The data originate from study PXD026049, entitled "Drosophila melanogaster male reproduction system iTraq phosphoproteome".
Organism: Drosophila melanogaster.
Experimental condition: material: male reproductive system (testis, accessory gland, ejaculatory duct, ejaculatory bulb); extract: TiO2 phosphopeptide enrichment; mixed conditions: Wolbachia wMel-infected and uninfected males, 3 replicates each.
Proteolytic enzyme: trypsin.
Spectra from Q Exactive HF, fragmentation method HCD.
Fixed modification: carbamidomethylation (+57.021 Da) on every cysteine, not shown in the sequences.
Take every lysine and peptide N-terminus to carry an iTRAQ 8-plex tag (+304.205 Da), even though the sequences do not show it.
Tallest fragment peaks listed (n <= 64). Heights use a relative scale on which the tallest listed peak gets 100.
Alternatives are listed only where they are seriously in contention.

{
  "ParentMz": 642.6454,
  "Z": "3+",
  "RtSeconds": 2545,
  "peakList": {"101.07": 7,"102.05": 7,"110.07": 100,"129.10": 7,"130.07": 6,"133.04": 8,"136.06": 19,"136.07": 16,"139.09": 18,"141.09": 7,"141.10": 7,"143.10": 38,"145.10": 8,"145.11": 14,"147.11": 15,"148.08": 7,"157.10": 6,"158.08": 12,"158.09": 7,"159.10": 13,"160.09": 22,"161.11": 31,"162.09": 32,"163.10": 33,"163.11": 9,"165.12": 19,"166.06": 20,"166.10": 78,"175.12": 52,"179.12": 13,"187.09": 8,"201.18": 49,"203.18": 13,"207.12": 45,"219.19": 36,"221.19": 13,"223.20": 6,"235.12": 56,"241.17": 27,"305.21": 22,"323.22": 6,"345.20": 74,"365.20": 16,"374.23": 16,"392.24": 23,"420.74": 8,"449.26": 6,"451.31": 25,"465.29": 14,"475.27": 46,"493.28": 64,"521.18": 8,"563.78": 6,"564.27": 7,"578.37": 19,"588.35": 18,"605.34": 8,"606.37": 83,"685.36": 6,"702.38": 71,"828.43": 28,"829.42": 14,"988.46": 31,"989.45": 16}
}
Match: STIPHCGS(+79.97)PPFSVR
Confidence in the match: 0.99
PTMs: phosphorylation on S8
Molecular formula: C74[13C]7H129N23[15N]O26PS
Precursor error: -1.5 ppm
Share of listed intensity explained: 40%
Bonds covered: 7 of 13
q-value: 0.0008
Neutral mass: 1924.914 Da
Stretches of unproven order: P4-H5, C6-S8, P10-V13
Fragment ions:
  110.07 immonium H
  606.37 b3
  702.38 y6
  493.28 b2
  175.12 y1
  475.27 b2-H2O
  988.46 y9-H3PO4
  828.43 y8-H3PO4
  392.24 b1
  305.21 cleaved tag
  578.37 a3
  588.35 b3-H2O
  465.29 a2
  605.34 y5
  420.74 b5^2+
  133.04 immonium C(cam)
  158.09 y1-NH3
  564.27 b8-H3PO4^2+ 13C
  563.78 b8-H3PO4^2+